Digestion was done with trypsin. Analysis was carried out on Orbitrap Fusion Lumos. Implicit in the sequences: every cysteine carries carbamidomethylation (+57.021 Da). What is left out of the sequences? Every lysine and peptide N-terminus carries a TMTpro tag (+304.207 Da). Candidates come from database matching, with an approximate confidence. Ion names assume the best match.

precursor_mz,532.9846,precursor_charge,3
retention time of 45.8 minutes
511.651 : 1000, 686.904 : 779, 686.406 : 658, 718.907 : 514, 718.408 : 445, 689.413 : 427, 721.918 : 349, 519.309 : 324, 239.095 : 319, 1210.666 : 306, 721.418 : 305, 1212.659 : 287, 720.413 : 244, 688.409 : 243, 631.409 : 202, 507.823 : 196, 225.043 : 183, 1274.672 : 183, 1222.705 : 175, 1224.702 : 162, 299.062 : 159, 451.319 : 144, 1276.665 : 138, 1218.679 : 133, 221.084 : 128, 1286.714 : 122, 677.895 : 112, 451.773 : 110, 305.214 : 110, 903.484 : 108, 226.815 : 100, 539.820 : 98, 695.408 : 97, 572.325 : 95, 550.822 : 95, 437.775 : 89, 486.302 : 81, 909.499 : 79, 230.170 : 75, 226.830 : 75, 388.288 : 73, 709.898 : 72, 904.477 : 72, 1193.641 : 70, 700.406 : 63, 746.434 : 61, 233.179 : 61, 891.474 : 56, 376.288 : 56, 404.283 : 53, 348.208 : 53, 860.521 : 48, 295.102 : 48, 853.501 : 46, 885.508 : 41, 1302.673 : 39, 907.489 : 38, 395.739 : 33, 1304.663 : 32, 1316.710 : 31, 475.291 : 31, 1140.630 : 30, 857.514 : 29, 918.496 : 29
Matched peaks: whole tag (305.214) | y3^2+ (348.208) | a1 (376.288) | b1 (404.283) | y1 (451.319) | b5^2+ (451.773) | y6-64^2+ (507.823) | precursor-64^3+ (511.651) | b2 (519.309) | y6^2+ (539.820) | y3-64 (631.409) | y3 (695.408) | b4 (746.434) | b5-17 (885.508)
ID: VDLNRPM[+15.9949]K (probable)
Modified residues: oxidation on M7
Monoisotopic mass: 1595.9314 Da
Error: +0.3 ppm
Stretches of unproven order: L3-N4, P6-M7